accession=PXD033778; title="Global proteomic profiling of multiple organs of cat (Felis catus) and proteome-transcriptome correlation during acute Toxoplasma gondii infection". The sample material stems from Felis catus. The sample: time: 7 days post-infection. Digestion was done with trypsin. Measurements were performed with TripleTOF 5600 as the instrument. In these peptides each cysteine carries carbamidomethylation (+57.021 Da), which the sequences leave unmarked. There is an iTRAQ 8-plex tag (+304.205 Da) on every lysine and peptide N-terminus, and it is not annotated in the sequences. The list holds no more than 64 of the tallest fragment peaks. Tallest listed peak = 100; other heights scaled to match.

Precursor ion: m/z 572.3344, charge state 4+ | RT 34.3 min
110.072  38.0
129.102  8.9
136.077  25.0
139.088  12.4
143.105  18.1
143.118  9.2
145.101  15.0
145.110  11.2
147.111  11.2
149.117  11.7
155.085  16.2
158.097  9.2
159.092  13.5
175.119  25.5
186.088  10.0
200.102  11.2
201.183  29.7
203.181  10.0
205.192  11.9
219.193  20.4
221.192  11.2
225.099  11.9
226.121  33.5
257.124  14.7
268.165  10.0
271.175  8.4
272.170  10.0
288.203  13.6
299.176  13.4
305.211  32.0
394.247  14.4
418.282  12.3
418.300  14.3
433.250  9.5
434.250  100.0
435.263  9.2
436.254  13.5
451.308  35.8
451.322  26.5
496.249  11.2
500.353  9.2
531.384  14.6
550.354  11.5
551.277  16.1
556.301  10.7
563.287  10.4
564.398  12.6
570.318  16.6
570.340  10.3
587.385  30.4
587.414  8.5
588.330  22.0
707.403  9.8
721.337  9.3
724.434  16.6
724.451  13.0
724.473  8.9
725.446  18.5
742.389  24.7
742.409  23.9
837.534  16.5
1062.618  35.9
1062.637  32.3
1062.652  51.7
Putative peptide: EPGPGLAQGLPQLHSLVLR (99%)
Chemical formula: C96[13C]7H172N29[15N]O28
Mass error: -3.4 ppm
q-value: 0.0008
From protein: B3/B4 tRNA-binding domain-containing protein (LRRC47, A0ABI8AMI9)
Position in protein: 68-86
Observed mass: 2285.308 Da
Order not fixed by the main ion series: P2-G3, P4-G5, L6-L10, P11-Q12, L16-V17
Peaks accounted for: 175.119 is y1, 288.203 is y2, 500.353 is y4, 587.385 is y5, 724.451 is y6, 837.534 is y7, 1062.637 is y9, 434.250 is b1, 588.330 is b3, 742.409 is b5, 271.175 is y2-NH3, 570.318 is b3-H2O, 257.124 is AQG internal, 268.165 is PGL internal, 110.072 is imm(H), 305.211 is whole tag